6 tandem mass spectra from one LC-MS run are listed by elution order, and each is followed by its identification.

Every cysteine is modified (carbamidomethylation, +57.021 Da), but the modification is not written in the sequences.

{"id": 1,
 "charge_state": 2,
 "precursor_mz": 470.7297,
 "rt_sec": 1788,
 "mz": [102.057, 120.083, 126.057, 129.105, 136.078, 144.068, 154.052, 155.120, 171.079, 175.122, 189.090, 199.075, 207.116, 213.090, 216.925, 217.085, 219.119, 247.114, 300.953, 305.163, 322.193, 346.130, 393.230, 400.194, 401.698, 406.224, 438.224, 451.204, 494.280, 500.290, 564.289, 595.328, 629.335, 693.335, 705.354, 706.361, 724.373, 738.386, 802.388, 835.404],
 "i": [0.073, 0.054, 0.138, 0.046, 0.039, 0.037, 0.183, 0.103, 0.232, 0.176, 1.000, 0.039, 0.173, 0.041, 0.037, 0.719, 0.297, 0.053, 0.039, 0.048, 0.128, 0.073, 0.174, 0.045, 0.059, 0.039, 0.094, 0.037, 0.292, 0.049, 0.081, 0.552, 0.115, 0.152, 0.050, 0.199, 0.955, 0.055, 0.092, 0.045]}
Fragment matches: 102.057 is Imm-E, 120.083 is Imm-F, 175.122 is y1, 189.090 is a2, 199.075 is b2-H2O, 217.085 is b2, 305.163 is y2-NH3, 322.193 is y2, 346.130 is b3, 393.230 is y3, 494.280 is y4, 595.328 is y5, 706.361 is y6-H2O, 724.373 is y6, 835.404 is y7-H2O
Putative peptide: SEETTAFR (almost certain)
Matched intensity: 66%
Organism: Brochothrix thermosphacta
Neutral mass: 939.445 Da
Order taken from the database: S1-E2

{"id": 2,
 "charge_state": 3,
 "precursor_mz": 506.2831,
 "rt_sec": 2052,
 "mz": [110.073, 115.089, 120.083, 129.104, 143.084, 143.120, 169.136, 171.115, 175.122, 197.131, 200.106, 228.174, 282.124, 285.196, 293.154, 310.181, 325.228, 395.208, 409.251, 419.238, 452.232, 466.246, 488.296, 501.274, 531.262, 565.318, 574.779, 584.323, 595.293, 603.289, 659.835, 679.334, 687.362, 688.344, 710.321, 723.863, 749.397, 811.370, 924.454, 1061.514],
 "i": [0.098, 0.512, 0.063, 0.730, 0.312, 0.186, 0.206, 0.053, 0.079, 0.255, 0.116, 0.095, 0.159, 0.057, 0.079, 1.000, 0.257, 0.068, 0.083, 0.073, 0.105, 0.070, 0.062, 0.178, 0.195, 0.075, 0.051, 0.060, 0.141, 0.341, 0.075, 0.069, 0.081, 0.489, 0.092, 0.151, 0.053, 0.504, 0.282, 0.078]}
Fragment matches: 120.083 is Imm-F, 501.274 is y4, 584.323 is b5, 749.397 is y6
Putative peptide: KAQQQLATFPQEK (highly likely)
Matched intensity: 5%
Neutral mass: 1515.827 Da
Order taken from the database: K1-Q5, L6-A7, T8-F9, P10-K13

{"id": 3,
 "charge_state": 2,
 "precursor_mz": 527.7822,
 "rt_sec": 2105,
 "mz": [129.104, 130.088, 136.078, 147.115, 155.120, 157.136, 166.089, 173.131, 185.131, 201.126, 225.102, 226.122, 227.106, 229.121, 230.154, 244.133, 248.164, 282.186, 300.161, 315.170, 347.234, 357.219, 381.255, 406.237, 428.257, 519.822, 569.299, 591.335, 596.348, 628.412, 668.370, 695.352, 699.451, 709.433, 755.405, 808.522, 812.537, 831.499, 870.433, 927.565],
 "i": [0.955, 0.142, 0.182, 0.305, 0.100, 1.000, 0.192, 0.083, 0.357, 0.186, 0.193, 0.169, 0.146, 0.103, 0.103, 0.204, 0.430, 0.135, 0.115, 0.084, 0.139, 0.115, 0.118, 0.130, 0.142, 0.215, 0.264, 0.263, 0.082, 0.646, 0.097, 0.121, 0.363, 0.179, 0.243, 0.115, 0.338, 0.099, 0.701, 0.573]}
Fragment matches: 129.104 is y1-H2O, 130.088 is y1-NH3, 136.078 is Imm-Y, 147.115 is y1, 157.136 is a2, 185.131 is b2, 201.126 is y2-NH3, 300.161 is b3, 406.237 is y4, 569.299 is y5, 668.370 is y6, 755.405 is y7, 870.433 is y8
Putative peptide: ALDSVYSTAK (almost certain)
Matched intensity: 46%
Neutral mass: 1053.550 Da
Order taken from the database: A1-L2, S7-A9
Looks chimeric with: KDIAPALVTK, 2+, precursor 528.33. Ions: 244.133 is b2, 248.164 is y2, 347.234 is y3, 357.219 is b3, 428.257 is b4, 596.348 is b6, 628.412 is y6, 699.451 is y7, 709.433 is b7, 812.537 is y8, 927.565 is y9

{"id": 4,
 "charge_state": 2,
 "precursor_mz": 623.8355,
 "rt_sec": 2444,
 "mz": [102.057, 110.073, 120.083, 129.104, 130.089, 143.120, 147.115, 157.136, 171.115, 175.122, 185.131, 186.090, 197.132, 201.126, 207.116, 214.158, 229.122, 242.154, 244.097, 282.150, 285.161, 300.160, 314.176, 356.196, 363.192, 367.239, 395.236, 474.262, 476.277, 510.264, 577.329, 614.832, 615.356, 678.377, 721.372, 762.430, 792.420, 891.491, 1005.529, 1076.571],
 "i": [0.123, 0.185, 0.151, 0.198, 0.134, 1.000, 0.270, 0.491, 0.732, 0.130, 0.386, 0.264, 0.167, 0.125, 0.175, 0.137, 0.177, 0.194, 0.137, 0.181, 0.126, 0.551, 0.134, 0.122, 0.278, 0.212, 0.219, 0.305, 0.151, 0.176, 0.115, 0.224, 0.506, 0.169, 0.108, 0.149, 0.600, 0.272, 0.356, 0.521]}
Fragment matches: 120.083 is Imm-F, 130.089 is y1-NH3, 147.115 is y1, 214.158 is a2, 242.154 is b2, 614.832 is precursor-H2O++, 615.356 is y6
Putative peptide: QLDQFPTGNVK (highly likely)
Matched intensity: 15%
Organism: Brochothrix thermosphacta
Neutral mass: 1245.656 Da
Order taken from the database: Q1-L2, D3-F5, P6-V10

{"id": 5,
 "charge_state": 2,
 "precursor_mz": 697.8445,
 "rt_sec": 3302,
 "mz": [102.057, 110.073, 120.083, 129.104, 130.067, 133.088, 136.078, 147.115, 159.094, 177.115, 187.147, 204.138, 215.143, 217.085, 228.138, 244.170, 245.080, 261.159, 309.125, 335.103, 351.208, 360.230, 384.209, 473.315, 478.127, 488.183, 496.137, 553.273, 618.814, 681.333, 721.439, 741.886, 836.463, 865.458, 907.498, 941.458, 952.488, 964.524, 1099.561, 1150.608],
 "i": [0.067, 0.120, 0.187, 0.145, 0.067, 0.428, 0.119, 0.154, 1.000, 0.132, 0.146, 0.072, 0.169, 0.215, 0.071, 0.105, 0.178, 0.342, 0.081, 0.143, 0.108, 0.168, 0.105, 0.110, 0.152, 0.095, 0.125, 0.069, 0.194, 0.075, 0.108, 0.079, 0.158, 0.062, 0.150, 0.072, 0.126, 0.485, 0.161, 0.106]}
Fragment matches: 102.057 is Imm-E, 120.083 is Imm-F, 129.104 is y1-H2O, 147.115 is y1, 159.094 is Imm-W, 204.138 is y2, 217.085 is a2, 245.080 is b2, 261.159 is y3, 360.230 is y4, 473.315 is y5, 488.183 is b4, 721.439 is y7, 836.463 is y8, 907.498 is y9, 964.524 is y10, 1150.608 is y11
Putative peptide: DEWGADTFLVGGK (almost certain)
Matched intensity: 56%
Neutral mass: 1393.674 Da
Order taken from the database: D1-E2, T7-F8

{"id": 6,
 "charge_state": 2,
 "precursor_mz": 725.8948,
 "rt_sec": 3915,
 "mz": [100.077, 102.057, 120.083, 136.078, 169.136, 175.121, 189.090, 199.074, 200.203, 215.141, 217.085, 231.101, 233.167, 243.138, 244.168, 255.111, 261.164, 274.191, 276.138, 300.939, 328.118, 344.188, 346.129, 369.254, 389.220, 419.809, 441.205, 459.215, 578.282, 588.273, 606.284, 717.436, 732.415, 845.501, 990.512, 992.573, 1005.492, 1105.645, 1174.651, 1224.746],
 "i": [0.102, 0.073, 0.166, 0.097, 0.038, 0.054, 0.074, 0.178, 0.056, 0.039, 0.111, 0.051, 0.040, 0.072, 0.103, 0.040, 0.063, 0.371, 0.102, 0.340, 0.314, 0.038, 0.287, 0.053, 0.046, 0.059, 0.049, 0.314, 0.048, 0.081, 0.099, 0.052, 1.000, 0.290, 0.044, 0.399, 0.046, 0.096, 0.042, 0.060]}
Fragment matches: 102.057 is Imm-E, 120.083 is Imm-F, 175.121 is y1, 189.090 is a2, 199.074 is b2-H2O, 215.141 is EL-CO internal, 217.085 is b2, 231.101 is TE internal, 233.167 is LF-CO internal, 243.138 is EL internal, 261.164 is LF internal, 274.191 is y2, 328.118 is b3-H2O, 344.188 is TEL internal, 346.129 is b3, 389.220 is y3, 441.205 is b4-H2O, 459.215 is b4, 588.273 is b5-H2O, 606.284 is b5, 732.415 is y6, 845.501 is y7, 992.573 is y8
Putative peptide: DTELFIPFVDVR (almost certain)
Matched intensity: 75%
Organism: Brochothrix thermosphacta
Neutral mass: 1449.775 Da
Order taken from the database: D1-T2, P7-V9

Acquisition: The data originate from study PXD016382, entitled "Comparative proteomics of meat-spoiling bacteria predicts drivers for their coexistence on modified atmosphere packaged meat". Conditions of this sample: material: bacterial cells; medium: meat simulation medium; time: exponential growth phase. The digest was prepared with trypsin. Note that the data were acquired on Q Exactive HF-X with HCD fragmentation.